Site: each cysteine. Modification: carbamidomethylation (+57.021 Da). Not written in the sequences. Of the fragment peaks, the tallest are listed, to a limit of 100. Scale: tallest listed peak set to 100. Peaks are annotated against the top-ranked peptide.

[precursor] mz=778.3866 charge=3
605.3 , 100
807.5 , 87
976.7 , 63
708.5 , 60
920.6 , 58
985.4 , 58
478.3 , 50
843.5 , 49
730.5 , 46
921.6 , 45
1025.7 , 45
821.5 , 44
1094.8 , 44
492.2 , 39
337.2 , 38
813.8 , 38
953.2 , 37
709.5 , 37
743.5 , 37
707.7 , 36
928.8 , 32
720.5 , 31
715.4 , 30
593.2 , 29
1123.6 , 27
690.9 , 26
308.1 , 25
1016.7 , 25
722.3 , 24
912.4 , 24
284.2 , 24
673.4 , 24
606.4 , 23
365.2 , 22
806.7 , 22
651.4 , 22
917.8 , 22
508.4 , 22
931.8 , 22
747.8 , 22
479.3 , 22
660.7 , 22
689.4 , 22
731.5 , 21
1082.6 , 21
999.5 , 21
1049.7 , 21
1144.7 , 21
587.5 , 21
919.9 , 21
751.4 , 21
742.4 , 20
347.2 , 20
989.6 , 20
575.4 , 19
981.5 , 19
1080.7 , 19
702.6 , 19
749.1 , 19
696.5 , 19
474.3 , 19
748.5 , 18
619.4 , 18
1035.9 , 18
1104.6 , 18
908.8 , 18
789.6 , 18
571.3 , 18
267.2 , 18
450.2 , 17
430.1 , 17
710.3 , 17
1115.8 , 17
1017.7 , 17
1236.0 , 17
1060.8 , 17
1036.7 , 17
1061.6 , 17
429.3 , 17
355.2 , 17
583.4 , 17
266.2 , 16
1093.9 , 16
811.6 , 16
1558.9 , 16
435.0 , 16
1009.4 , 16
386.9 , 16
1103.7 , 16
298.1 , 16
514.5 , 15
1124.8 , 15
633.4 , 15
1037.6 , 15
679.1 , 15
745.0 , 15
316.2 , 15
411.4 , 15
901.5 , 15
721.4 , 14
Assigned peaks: nothing assigned
Potential peptides: unassigned
Precursor neutral mass: 2332.138 Da

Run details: Source organism: Ovis aries. Experimental condition: strain: Ile-de-France; material: granulosa cells from preovulatory follicles; fraction: gel band 4. Cleaved with trypsin. MS used: LTQ Orbitrap Velos. Fragment masses are of low resolution, good to about 0.5 m/z.